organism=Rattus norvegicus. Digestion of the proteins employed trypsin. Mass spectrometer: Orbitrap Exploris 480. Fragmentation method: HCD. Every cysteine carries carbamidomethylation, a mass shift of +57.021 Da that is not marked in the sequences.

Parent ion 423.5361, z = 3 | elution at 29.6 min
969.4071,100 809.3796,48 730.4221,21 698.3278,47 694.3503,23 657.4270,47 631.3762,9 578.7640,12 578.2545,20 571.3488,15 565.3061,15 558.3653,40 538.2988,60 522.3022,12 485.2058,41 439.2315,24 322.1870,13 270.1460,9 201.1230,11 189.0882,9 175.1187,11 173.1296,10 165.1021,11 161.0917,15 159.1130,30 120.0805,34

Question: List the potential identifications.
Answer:
1. ISVCDEDKFR, 0.99

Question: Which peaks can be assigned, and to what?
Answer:
Imm-F	120.0805
a2	173.1296
y1	175.1187
b2	201.1230
y2	322.1870
y7^2	485.2058
y4	565.3061
y9^2	578.2545
y5	694.3503
y6	809.3796
y7	969.4071

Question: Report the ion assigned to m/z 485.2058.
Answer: It is y7^2 at m/z 485.2058: the last 7 residues (CDEDKFR), charge 2+.

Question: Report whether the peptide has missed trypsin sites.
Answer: missed=1; after K8.